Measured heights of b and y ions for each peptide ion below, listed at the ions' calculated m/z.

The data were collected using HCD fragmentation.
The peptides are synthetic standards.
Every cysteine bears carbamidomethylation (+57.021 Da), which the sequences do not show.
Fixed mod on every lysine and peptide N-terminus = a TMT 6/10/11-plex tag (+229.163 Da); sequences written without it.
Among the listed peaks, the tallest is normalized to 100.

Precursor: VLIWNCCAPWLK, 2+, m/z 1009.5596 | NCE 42
329.24	95	b1
376.28	44	y1
442.32	100	b2
489.36	27	y2
555.41	48	b3
675.44	7	y3
741.49	8	b4
772.49	35	y4
843.53	5	y5
855.53	6	b5
1003.56	2	y6
1015.56	3	b6
1163.59	2	y7
1175.59	3	b7
1246.63	2	b8
1277.63	1	y8

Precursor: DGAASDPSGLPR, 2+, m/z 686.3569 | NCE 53
175.12	100	y1
272.17	91	y2
345.20	86	b1
385.26	6	y3
402.22	63	b2
442.28	11	y4
473.26	77	b3
529.31	6	y5
544.29	34	b4
626.36	66	y6
631.32	14	b5
746.35	57	b6

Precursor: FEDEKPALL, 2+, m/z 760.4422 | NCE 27
245.19	2	y2
377.24	12	b1
413.28	11	y4
506.28	14	b2
554.31	44	b5 2+
602.83	4	b6 2+
621.31	60	b3
638.35	39	b7 2+
694.89	100	b8 2+
750.35	15	b4
770.53	14	y5
899.58	35	y6
1014.60	8	y7
1107.61	6	b5
1143.65	6	y8

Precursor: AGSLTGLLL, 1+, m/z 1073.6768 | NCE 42
245.19	2	y2
301.21	35	b1
358.23	36	b2
445.26	100	b3
558.34	35	b4
659.39	30	b5
716.41	43	b6
829.50	6	b7

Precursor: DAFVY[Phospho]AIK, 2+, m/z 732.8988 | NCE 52
345.20	100	b1
376.28	24	y1
416.23	63	b2
489.36	6	y2
560.40	4	y3
563.30	51	b3
662.37	20	b4
905.40	3	b5

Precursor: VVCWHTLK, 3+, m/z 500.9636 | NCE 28
329.24	4	b1
364.24	22	y4 2+
376.28	32	y1
428.31	8	b2
456.24	53	b5 2+
489.36	64	y2
506.77	52	b6 2+
537.29	1	y6 2+
563.31	5	b7 2+
586.83	3	y7 2+
588.34	30	b3
590.41	100	y3
727.47	11	y4
774.42	30	b4
911.48	1	b5

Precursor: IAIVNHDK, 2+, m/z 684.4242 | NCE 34
343.25	52	b1
371.71	1	y4 2+
376.28	100	y1
414.29	49	b2
421.24	2	y5 2+
477.78	2	y6 2+
491.30	23	y2
496.79	2	b7 2+
513.30	8	y7 2+
527.38	50	b3
626.44	32	b4
628.36	23	y3
740.49	19	b5
742.40	35	y4
841.47	30	y5
877.55	8	b6
954.56	15	y6
992.57	32	b7
1025.59	32	y7